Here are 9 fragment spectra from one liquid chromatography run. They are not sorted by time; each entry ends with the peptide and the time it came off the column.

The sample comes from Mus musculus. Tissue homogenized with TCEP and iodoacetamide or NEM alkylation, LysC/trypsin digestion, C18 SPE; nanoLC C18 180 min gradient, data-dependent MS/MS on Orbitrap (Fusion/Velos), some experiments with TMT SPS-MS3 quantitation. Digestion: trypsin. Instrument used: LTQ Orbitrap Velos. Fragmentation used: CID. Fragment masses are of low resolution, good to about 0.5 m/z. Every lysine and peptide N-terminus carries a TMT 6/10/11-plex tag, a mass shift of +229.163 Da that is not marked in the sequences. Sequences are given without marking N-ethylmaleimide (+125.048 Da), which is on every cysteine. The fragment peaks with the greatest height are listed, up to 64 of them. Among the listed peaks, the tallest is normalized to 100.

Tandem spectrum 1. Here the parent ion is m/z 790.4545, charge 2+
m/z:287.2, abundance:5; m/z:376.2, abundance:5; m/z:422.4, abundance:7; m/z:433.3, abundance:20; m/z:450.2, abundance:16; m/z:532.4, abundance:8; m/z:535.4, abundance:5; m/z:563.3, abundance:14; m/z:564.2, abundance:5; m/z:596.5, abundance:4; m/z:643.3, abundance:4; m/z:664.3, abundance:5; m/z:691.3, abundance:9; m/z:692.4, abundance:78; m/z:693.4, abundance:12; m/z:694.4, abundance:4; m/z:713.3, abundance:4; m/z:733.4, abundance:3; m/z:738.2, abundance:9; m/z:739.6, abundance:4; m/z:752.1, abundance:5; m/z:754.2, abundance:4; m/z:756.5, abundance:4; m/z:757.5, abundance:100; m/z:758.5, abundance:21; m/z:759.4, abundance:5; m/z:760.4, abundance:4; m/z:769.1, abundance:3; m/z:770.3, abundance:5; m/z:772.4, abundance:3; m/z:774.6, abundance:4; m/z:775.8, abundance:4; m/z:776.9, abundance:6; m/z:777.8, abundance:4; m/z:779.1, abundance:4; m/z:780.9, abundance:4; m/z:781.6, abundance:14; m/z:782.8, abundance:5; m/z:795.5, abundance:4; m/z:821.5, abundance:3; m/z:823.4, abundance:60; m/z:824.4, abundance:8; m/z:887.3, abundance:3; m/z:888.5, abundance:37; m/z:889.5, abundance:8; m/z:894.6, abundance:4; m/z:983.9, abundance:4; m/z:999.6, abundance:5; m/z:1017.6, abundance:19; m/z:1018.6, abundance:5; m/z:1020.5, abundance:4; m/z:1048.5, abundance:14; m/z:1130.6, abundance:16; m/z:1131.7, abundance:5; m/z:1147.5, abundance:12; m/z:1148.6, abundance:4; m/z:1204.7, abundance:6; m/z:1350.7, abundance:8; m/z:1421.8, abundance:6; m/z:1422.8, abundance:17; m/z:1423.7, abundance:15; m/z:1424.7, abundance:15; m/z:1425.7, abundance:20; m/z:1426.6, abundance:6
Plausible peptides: {"GYLEMPQVGK": "99%"}
Fragment annotation:
b1: 287.2
y1: 376.2
a2: 422.4
y2: 433.3
b2: 450.2
y3: 532.4
a3: 535.4
b3: 563.3
b3 iso1: 564.2
y4-NH3: 643.3
a4: 664.3
b4: 692.4
b4 iso1: 693.4
y5: 757.5
y5 iso1: 758.5
precursor-H2O(2+): 781.6
a5: 795.5
b5: 823.4
b5 iso1: 824.4
y6: 888.5
y6 iso1: 889.5
y7-H2O: 999.6
y7: 1017.6
y7 iso1: 1018.6
a7: 1020.5
b7: 1048.5
y8 or b8-NH3: 1130.6
b8: 1147.5
b8 iso1: 1148.6
b9: 1204.7
tR = 51.0 min

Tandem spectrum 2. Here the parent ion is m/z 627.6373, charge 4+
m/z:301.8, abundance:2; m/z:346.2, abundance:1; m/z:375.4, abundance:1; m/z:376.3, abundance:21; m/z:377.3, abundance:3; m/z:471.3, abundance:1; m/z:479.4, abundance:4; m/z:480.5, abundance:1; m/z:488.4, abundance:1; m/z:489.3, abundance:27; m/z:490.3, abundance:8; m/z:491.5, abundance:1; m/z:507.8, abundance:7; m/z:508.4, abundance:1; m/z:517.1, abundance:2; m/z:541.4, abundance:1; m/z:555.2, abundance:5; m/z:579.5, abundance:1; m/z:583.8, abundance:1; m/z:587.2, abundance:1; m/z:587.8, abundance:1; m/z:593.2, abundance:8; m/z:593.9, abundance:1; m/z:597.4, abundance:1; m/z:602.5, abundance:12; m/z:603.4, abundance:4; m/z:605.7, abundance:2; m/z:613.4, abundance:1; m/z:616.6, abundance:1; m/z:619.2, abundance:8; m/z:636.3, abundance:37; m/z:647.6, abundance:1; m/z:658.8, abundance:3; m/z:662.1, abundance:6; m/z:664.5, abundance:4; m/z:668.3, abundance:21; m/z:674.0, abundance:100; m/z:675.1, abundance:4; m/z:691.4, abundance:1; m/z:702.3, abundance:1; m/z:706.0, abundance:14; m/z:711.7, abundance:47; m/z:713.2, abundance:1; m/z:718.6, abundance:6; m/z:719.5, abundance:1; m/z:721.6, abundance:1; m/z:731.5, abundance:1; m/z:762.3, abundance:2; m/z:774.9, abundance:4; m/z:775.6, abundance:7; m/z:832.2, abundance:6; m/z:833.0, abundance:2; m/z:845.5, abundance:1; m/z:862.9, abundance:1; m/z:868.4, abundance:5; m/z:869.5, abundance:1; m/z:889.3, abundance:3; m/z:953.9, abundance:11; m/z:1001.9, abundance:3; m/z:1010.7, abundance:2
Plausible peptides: {"VHKQELELLNNELLK": "99%"}
Fragment annotation:
y1: 376.3
y1 iso1: 377.3
y2: 489.3
y2 iso1: 490.3
y3: 602.5
y3 iso1: 603.4
b12(3+): 636.3
b7(2+): 662.1
b13(3+): 674.0
b14(3+): 711.7
b8(2+): 718.6
b9(2+): 774.9
b10(2+): 832.2
b11(2+): 889.3
b12(2+): 953.9
tR = 60.7 min

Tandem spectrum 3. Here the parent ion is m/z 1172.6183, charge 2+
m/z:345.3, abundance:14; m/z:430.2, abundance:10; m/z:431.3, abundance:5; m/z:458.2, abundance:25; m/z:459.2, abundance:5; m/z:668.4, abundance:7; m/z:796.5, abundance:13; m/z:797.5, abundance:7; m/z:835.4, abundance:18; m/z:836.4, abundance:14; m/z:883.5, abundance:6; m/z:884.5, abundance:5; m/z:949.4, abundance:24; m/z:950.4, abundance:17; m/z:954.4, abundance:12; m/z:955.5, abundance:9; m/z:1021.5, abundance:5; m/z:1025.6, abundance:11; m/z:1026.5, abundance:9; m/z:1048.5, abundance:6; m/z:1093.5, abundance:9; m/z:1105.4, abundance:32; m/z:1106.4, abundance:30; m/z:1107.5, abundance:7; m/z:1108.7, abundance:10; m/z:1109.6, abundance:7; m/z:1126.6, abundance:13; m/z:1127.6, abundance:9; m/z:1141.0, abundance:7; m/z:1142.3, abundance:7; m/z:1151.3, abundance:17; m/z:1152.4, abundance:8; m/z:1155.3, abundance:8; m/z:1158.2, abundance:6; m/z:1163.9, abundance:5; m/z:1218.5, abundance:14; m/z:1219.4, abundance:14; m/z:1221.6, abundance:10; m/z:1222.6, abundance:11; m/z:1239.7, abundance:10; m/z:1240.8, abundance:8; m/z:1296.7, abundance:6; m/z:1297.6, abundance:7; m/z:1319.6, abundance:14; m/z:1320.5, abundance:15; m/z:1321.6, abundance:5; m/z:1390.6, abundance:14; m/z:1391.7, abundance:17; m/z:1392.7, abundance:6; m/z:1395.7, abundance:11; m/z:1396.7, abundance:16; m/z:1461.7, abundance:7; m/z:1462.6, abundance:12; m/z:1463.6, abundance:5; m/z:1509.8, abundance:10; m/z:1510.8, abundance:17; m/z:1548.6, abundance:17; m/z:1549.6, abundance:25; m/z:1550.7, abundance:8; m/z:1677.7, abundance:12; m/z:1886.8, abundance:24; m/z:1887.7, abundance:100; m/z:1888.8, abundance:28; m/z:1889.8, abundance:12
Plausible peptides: {"DIPLQSAATLGVNPCTAYR": "99%"}
Fragment annotation:
b1: 345.3
a2: 430.2
b2: 458.2
b2 iso1: 459.2
b4: 668.4
b5: 796.5
b5 iso1: 797.5
y6: 835.4
b6: 883.5
y7: 949.4
y7 iso1: 950.4
b7: 954.4
b7 iso1: 955.5
b8: 1025.6
y8: 1048.5
y9: 1105.4
b9-H2O: 1108.7
b9: 1126.6
b9 iso1: 1127.6
y10: 1218.5
y10 iso1: 1219.4
b10-H2O: 1221.6
b10-NH3: 1222.6
b10: 1239.7
b10 iso1: 1240.8
b11: 1296.7
y11: 1319.6
y11 iso1: 1320.5
y12: 1390.6
b12: 1395.7
y13: 1461.7
b13: 1509.8
y14: 1548.6
y17: 1886.8
tR = 89.2 min

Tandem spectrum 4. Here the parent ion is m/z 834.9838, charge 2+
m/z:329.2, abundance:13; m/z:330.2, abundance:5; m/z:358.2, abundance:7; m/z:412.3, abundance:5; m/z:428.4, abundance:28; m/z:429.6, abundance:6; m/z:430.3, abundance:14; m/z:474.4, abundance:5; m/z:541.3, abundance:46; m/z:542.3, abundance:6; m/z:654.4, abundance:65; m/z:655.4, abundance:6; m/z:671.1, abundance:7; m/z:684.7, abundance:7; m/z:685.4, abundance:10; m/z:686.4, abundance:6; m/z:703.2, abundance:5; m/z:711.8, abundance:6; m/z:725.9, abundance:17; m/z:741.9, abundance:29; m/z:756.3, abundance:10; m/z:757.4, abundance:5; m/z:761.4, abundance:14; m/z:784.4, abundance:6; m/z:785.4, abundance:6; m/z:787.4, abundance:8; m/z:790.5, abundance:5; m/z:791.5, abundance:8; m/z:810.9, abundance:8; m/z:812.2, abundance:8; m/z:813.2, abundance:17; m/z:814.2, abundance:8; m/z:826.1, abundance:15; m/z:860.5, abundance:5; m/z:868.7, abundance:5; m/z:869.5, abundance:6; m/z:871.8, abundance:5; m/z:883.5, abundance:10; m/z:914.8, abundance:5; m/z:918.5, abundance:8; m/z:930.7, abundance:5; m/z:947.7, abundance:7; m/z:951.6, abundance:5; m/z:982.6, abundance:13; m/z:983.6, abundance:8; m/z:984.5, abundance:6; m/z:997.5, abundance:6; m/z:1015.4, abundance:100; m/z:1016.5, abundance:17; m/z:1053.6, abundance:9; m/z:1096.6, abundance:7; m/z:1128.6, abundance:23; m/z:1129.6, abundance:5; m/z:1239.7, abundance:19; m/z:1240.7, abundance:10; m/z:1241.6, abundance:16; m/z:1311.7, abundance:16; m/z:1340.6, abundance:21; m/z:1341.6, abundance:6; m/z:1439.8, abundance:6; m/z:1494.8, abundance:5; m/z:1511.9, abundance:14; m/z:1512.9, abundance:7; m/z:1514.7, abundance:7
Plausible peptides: {"VVIIPPFEDGTPR": "99%"}
Fragment annotation:
b1: 329.2
b2: 428.4
b2 iso1: 429.6
y4: 430.3
b3: 541.3
b3 iso1: 542.3
b4: 654.4
b4 iso1: 655.4
precursor-H2O(2+): 826.1
y8: 918.5
y9-H2O: 997.5
y9: 1015.4
y9 iso1: 1016.5
a8: 1096.6
y10: 1128.6
y10 iso1: 1129.6
b9: 1239.7
b9 iso1: 1240.7
y11: 1241.6
y12: 1340.6
y12 iso1: 1341.6
b12: 1494.8
tR = 83.3 min

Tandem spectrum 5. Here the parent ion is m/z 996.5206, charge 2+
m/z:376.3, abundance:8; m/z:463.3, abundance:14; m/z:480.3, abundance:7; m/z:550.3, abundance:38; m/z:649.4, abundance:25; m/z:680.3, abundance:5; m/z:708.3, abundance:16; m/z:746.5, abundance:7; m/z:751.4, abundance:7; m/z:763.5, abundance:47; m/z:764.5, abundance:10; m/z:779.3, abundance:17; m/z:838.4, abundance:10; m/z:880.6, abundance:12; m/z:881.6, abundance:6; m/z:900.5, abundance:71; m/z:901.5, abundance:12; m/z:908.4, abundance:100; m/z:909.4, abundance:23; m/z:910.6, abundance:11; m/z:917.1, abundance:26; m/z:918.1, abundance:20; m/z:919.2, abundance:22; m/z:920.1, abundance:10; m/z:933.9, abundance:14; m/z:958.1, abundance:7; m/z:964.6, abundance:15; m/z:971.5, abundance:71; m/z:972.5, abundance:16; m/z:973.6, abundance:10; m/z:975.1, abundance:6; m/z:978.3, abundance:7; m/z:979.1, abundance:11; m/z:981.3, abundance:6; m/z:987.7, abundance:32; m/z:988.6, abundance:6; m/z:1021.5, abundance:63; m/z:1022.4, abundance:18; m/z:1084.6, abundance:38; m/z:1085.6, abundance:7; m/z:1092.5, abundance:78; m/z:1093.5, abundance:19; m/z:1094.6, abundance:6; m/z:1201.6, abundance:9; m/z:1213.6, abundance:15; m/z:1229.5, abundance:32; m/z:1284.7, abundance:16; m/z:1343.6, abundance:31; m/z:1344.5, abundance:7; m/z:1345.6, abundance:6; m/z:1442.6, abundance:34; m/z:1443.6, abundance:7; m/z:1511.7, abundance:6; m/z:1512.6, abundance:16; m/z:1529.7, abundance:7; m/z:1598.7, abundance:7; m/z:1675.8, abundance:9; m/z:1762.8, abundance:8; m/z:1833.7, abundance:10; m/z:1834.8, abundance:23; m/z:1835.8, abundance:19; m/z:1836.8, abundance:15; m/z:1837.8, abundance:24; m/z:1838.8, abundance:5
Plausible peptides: {"SYCAEIAHNVSSK": "99%"}
Fragment annotation:
y1: 376.3
y2: 463.3
b2: 480.3
y3: 550.3
y4: 649.4
a3: 680.3
b3: 708.3
y5-NH3: 746.5
a4: 751.4
y5: 763.5
y5 iso1: 764.5
b4: 779.3
y12(2+): 838.4
y6: 900.5
y6 iso1: 901.5
b5: 908.4
b5 iso1: 909.4
y7: 971.5
y7 iso1: 972.5
precursor-H2O(2+): 987.7
b6: 1021.5
b6 iso1: 1022.4
y8: 1084.6
y8 iso1: 1085.6
b7: 1092.5
b7 iso1: 1093.5
a8: 1201.6
y9: 1213.6
b8: 1229.5
y10: 1284.7
b9: 1343.6
b9 iso1: 1344.5
b10: 1442.6
b10 iso1: 1443.6
b11-H2O: 1511.7
y11 or b11-NH3: 1512.6
b11: 1529.7
b12-H2O: 1598.7
y12: 1675.8
tR = 34.6 min

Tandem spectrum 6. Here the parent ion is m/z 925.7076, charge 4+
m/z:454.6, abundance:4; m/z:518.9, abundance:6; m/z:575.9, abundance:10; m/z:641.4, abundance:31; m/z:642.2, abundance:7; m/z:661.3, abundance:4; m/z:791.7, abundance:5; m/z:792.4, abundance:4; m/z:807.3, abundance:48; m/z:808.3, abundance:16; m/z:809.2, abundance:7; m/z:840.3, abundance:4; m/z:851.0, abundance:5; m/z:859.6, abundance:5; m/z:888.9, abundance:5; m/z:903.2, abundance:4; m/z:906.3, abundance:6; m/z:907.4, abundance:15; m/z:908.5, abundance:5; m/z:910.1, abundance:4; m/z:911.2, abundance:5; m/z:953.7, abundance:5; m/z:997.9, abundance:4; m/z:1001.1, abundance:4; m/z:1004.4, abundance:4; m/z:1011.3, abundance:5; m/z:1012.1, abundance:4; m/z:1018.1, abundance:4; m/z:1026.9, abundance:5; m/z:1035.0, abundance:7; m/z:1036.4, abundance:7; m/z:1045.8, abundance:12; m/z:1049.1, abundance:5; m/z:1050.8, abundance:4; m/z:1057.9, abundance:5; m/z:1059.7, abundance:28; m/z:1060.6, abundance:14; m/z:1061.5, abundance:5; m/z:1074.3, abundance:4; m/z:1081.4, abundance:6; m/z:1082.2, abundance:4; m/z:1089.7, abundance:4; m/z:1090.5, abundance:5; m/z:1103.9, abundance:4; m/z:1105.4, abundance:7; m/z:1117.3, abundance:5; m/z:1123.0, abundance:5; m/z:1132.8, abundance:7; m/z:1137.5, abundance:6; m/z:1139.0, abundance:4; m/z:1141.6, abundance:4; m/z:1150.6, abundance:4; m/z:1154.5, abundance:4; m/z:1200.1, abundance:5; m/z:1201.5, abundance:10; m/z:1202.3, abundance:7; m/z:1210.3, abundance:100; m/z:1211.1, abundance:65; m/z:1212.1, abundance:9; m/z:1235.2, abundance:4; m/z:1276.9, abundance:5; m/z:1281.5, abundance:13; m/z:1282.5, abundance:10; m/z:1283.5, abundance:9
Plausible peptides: {"GGADMFVENMPGFPDNIRPSSSGGYWVAAATIR": "99%"}
Fragment annotation:
b9(2+): 575.9
b10(2+): 641.4
b5: 661.3
y23(3+): 807.3
b7: 907.4
b7 iso1: 908.5
b8: 1036.4
y20(2+): 1059.7
y23-NH3(2+) or y23-H2O(2+): 1201.5
y23(2+): 1210.3
b10: 1281.5
b10 iso1: 1282.5
tR = 111.8 min

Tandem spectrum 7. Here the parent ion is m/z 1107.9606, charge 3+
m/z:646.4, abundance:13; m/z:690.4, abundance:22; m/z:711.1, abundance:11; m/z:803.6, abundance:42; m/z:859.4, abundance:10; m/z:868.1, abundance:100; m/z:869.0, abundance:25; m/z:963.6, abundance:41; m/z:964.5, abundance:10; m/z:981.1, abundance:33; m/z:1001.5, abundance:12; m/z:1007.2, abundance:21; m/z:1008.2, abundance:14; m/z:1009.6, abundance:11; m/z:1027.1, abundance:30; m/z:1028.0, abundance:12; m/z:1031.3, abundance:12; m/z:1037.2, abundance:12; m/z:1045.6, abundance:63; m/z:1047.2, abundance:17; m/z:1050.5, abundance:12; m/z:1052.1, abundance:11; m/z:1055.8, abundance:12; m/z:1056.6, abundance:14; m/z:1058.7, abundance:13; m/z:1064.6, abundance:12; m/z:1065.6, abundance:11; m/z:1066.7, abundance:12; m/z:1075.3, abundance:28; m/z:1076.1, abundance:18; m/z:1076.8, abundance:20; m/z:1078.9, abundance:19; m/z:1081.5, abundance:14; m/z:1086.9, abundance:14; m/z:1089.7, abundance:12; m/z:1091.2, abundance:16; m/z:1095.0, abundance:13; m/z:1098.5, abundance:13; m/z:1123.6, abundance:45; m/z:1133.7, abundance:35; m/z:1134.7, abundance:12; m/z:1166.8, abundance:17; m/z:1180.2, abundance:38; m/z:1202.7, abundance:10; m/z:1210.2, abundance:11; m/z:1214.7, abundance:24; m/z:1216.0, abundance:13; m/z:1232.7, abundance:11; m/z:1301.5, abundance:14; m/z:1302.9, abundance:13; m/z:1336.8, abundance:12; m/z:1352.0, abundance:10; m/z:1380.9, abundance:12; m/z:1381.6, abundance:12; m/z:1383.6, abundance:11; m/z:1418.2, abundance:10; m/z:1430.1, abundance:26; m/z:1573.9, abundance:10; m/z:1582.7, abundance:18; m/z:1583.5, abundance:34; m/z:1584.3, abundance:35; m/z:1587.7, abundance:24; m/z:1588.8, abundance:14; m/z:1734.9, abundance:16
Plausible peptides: {"KAFKEEGQEPEEVGISWGAVSK": "99%"}
Fragment annotation:
b5(2+): 646.4
y5: 690.4
b6(2+): 711.1
b8(2+): 803.6
b9(2+): 868.1
y7: 963.6
y7 iso1: 964.5
b11(2+): 981.1
b12(2+): 1045.6
y8: 1076.8
b13(2+): 1095.0
b14(2+): 1123.6
y9: 1133.7
y9 iso1: 1134.7
b15(2+): 1180.2
y10-H2O or b16-H2O(2+): 1214.7
y10: 1232.7
b19(2+): 1380.9
y13: 1587.7
y13 iso1: 1588.8
b9: 1734.9
tR = 51.3 min

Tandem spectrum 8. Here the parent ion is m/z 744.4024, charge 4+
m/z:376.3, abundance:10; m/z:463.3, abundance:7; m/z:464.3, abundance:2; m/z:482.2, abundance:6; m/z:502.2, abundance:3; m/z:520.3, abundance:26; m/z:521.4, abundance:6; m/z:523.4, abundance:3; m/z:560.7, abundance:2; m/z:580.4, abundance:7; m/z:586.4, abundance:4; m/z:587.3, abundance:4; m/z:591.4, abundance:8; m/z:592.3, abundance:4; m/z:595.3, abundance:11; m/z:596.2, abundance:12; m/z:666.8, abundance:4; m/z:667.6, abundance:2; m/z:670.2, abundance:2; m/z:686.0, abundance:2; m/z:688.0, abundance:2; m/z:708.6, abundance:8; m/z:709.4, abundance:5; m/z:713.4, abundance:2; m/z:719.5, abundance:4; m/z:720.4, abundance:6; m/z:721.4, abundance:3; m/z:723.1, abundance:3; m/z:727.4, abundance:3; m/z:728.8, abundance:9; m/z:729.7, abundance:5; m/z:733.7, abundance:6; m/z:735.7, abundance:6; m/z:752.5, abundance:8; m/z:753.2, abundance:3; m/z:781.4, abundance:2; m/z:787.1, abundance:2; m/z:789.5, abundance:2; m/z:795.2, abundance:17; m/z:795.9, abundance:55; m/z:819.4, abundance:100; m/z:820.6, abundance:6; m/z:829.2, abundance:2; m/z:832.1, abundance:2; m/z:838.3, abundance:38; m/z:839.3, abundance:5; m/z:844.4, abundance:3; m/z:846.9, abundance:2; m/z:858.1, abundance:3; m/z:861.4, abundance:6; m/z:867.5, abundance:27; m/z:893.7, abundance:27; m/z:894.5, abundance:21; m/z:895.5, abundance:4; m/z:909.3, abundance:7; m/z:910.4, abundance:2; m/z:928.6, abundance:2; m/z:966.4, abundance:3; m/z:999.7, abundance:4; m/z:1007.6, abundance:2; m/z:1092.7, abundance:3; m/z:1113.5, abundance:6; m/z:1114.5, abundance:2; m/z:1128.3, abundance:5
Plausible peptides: {"LKEEFQHAMGGVPDWAEAGSK": "99%"}
Fragment annotation:
y1: 376.3
y2: 463.3
y2 iso1: 464.3
y3: 520.3
y3 iso1: 521.4
y4: 591.4
y4 iso1: 592.3
y9(2+): 595.3
b12(3+): 596.2
y5: 720.4
b15(3+): 728.8
b17(3+): 795.9
b18(3+): 819.4
b19(3+): 838.3
b20(3+): 867.5
b12(2+): 893.7
b14(2+): 999.7
b16(2+): 1128.3
tR = 72.9 min

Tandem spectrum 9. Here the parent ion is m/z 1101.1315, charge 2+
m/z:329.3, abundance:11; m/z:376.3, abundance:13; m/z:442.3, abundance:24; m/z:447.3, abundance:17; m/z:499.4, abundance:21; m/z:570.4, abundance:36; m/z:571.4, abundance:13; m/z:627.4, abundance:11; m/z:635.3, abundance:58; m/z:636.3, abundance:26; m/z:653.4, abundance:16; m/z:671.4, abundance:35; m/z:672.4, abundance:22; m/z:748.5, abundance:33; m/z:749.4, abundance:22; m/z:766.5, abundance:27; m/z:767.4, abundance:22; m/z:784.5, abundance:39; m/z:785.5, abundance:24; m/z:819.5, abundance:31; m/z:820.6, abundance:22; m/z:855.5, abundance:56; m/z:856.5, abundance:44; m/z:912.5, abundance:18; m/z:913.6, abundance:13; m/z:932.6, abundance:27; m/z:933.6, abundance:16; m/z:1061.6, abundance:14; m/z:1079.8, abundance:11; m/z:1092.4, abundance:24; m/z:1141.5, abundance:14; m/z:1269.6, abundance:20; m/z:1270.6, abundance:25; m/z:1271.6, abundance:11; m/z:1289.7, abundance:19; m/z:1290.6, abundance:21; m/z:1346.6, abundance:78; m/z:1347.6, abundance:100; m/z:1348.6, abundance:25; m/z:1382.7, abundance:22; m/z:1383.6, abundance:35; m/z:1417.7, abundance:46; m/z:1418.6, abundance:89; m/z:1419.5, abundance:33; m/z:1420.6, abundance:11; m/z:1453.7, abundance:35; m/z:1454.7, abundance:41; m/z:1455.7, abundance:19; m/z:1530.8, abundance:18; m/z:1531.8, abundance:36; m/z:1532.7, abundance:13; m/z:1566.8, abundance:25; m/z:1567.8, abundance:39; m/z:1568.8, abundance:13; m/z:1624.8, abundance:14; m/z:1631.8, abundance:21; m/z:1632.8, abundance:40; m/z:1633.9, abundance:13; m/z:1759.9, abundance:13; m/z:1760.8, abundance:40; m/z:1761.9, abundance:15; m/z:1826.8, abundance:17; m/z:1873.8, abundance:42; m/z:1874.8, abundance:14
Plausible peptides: {"VLGATLAGCELALGMAK": "99%"}
Fragment annotation:
b1: 329.3
y1: 376.3
b2: 442.3
y2: 447.3
b3: 499.4
b4: 570.4
b4 iso1: 571.4
y4: 635.3
y4 iso1: 636.3
b5-H2O: 653.4
b5: 671.4
y5: 748.5
b6-H2O: 766.5
b6: 784.5
b6 iso1: 785.5
y6: 819.5
b7: 855.5
b8: 912.5
b8 iso1: 913.6
y7: 932.6
y7 iso1: 933.6
y8: 1061.6
precursor-H2O(2+): 1092.4
b10: 1269.6
y9: 1289.7
y10: 1346.6
b11: 1382.7
y11: 1417.7
b12: 1453.7
y12: 1530.8
b13: 1566.8
y13: 1631.8
y15: 1759.9
tR = 140.5 min